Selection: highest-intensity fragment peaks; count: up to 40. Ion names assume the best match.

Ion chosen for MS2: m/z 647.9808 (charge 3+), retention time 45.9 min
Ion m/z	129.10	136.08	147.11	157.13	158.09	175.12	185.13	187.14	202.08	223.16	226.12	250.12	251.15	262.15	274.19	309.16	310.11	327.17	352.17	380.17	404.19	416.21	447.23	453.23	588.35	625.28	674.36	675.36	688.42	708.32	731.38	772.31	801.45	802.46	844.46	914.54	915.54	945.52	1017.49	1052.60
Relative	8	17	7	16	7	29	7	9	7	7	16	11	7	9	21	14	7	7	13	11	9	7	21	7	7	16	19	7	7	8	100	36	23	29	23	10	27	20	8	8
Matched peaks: 175.12 [y1 +R], 262.15 [y2 +S], 447.23 [y4 +GQ], 674.36 [y7 +GGI], 731.38 [y8 +G], 844.46 [y9 +I], 945.52 [y10 +T], 185.13 [b2 +AL], 453.23 [b4 +MH], 625.28 [b6 +GD], 772.31 [b7 +M[Oxidation]], 158.09 [y1-NH3], 708.32 [b7-CH4SO], 157.13 [a2], 226.12 [PQ internal], 309.16 [PQT-H2O internal], 310.11 [HGD internal], 327.17 [PQT internal]
Possible identities:
1. ALMHGDM[Oxidation]PQTIGGGIGQSR, probability 0.99
Modifications: oxidation on M7
Chemical formula: C79H132N26O27S2
Monoisotopic mass: 1940.9197 Da
Error: +0.5 ppm
Matched intensity: 58%
Backbone bonds with an ion: 11 of 18
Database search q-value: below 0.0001
Protein match: Aspartate--ammonia ligase (asnA, B4F0D5)
Position in protein: 281-299
Residues whose order the peaks leave open: A1-L2, M3-H4, G5-D6, P8-Q9, G13-I15, G16-Q17

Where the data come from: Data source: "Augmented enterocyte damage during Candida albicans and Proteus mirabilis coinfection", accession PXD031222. The study's record names Candida albicans and Proteus mirabilis HI4320. Experimental condition: strain: HI4320; medium: KBM cell culture medium; treatment: none (unconditioned medium); time: 5 h. Protease used: trypsin. Instrument | Q Exactive HF.